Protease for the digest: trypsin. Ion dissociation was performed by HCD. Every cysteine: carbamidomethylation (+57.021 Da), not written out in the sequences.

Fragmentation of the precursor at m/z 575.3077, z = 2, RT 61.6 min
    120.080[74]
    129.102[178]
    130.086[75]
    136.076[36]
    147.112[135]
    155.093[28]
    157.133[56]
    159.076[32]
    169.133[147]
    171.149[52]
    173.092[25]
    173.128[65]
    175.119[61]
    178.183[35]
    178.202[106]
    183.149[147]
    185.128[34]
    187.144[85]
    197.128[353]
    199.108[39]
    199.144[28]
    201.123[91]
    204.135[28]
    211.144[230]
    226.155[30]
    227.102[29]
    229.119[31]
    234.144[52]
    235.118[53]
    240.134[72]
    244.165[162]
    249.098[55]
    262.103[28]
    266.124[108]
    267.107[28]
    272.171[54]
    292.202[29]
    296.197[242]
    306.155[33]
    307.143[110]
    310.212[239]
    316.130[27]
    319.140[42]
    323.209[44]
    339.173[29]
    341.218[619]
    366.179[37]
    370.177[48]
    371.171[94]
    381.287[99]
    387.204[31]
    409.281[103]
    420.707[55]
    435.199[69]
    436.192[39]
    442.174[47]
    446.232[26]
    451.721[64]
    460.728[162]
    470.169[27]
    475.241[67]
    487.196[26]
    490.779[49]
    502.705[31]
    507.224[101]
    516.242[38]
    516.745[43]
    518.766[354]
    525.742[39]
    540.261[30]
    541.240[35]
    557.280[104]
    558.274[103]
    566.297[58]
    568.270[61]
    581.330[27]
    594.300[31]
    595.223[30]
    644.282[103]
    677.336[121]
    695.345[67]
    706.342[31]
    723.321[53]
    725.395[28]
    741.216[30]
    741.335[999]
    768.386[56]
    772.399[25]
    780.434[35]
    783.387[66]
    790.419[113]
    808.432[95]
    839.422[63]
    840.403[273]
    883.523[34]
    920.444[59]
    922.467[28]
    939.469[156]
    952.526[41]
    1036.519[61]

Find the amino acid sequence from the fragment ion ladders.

The precursor sits at m/z 575.3077 with charge 2+, so the neutral mass is 1148.601 Da.

y series (read from the C-terminus; start 19.018, water plus a proton):
y1 147.112: +128.094 = K
y2 307.143: +160.031 = C(+57.02)
y4 507.224: +200.081 = a gap that fits A + E (order open)
y5 644.282: +137.058 = H
y6 741.335: +97.053 = P
y7 840.403: +99.068 = V
y8 939.469: +99.066 = V
y9 1036.519: +97.050 = P
From the final y ion to the whole peptide (MH+): 113.09 = L/I

b ions: N-terminus first, starting mass one proton (1.007):
b2 211.144: +210.137 = a gap that fits L/I + P (order open)
b3 310.212: +99.068 = V
b4 409.281: +99.069 = V

Partial sequence: LPVVPH[200.081 Da]CK. L is written for L/I.

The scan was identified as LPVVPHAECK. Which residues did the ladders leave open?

AE accounts for the 200.081 gap (calc. 200.080).
Total: 1148.601 Da calculated, 1148.601 Da from the precursor.

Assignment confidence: confident, 99%
Peak labels: 129.10 y1-H2O | 130.09 y1-NH3 | 147.11 y1 | 183.15 a2 | 211.14 b2 | 292.20 b3-H2O | 296.20 int(PVV) | 306.16 int(PHA) | 307.14 y2 | 310.21 b3 | 371.17 y6 2+ | 381.29 a4 | 409.28 b4 | 420.71 y7 2+ | 435.20 int(PHAE) | 507.22 y4 | 518.77 y9 2+ | 566.30 precursor-H2O 2+ | 644.28 y5 | 723.32 y6-H2O | 741.34 y6 | 840.40 y7 | 939.47 y8 | 1036.52 y9
Likely also present: HQQTVTIPPK, 2+, precursor 574.82. Ions: 244.17 y2 | 266.12 b2 | 341.22 y3 | 594.30 b5 | 695.35 b6 | 808.43 b7 | 883.52 y8